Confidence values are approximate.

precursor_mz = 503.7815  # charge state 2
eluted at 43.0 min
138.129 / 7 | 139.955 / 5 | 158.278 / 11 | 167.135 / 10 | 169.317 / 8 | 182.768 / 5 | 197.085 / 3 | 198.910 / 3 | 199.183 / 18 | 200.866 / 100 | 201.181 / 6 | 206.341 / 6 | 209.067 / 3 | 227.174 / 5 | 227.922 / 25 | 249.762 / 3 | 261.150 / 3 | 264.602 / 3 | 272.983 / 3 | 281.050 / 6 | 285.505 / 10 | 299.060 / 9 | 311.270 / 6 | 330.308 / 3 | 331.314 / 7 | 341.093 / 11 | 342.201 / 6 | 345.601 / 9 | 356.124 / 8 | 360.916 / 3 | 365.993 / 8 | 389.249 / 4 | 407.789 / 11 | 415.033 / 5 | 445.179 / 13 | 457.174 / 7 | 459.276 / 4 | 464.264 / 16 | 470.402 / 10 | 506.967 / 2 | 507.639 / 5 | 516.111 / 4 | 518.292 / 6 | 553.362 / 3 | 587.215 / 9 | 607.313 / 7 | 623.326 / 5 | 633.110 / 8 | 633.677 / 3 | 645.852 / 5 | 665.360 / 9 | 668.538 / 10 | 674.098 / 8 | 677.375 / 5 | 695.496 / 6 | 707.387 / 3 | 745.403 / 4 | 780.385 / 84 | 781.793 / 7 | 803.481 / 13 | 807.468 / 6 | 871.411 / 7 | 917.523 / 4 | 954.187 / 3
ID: IIDFQ(deam)LTR
Estimated probability: 0.95
Other candidates: none found
Modifications: deamidation on Q5
Molecular formula: C46H75N11O14
Theoretical neutral mass: 1005.5495 Da
Precursor error: -1.0 ppm
Cleavages seen: 4 of 7
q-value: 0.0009
Organism: Bombyx mori
Stretches of unproven order: L6-R8
Peak labels: 389.249 is y3, 518.292 is y4, 665.360 is y5, 780.385 is y6, 227.174 is b2, 342.201 is b3

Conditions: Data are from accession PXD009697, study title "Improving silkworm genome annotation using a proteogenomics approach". The sample under study is from Bombyx mori. Proteogenomic reannotation of the silkworm genome using about 9.8 million mass spectra pooled from earlier proteomics analyses of many silkworm tissues (silk glands, gonads, head, brain, endocrine glands, hemolymph, fat body, embryo) of domestic silkworm and posterior silk gland of wild silkworm. Spectra were searched to find new genes, splice variants and corrected gene models. Proteins extracted, separated by SDS-PAGE, in-gel digested; peptides analysed by shotgun nanoflow LC-MS/MS on an Ettan MDLC system coupled to an LTQ-Orbitrap. The enzyme used for digestion was trypsin. Data acquired on LTQ Orbitrap.